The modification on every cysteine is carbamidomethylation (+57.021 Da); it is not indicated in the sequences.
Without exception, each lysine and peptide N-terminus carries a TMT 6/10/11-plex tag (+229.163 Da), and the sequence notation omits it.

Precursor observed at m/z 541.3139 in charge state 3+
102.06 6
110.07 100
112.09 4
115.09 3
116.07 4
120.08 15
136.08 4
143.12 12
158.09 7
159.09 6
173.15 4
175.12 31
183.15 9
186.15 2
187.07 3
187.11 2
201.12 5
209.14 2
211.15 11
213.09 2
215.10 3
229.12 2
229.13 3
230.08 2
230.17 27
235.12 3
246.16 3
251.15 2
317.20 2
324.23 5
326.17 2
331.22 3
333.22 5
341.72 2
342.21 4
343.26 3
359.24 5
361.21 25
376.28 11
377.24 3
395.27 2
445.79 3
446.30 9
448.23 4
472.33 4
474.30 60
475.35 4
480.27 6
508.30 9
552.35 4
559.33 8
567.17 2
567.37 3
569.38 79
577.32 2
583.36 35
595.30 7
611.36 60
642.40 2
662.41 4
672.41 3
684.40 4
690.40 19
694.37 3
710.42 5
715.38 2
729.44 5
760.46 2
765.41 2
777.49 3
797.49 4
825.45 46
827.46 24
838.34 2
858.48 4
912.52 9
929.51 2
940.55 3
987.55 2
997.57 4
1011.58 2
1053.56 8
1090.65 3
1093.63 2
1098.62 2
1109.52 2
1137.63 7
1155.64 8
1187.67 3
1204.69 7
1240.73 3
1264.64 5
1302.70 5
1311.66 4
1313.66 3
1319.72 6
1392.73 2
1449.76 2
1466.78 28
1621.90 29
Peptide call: MLHVDIDPLLAR
Probability: 0.99
Intensity explained: 63% | Bond coverage: 11 of 11 | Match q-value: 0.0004 | Source protein: DUF4115 domain-containing protein (H16_A2365, Q0K961) | Residues: 89-100 | Stretches of unproven order: none
Peak assignments: 110.07 = imm. H, 569.38 = y5, 474.30 = b2, 611.36 = b3, 825.45 = b5, 583.36 = a3, 175.12 = y1, 230.17 = cleaved tag, 361.21 = b1, 211.15 = PL internal, 912.52 = y8, 183.15 = PL-28 internal, 446.30 = a2, 1053.56 = b7, 158.09 = y1-17, 710.42 = b4, 333.22 = a1, 324.23 = PLL internal, 359.24 = y3, 201.12 = DI-28 internal, 472.33 = y4, 112.09 = imm. R-17, 552.35 = y5-17, 684.40 = y6, 797.49 = y7, 342.21 = y3-17, 229.13 = y2-17, 246.16 = y2, 215.10 = VD internal, 213.09 = DP internal, 1011.58 = y9, 229.12 = DI internal, 251.15 = LH internal, 326.17 = IDP internal, 395.27 = PLLA internal, 187.11 = VD-28 internal

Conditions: The origin of the sample is Cupriavidus necator H16. The study examines how Cupriavidus necator H16 responds to nitrogen limitation, which induces PHA bioplastic production. Cells were grown 48 h in minimal gluconate medium with full or limited ammonium. They were compared by expression proteomics and by TMT-labelled thermal proteome profiling of intact cells across a heat gradient. Sample conditions: strain: H16; material: cells. Enzymatic digestion was performed using trypsin. Acquisition was done on Q Exactive. Multiply charged fragments may be listed at their singly charged m/z, since the data were charge-deconvoluted.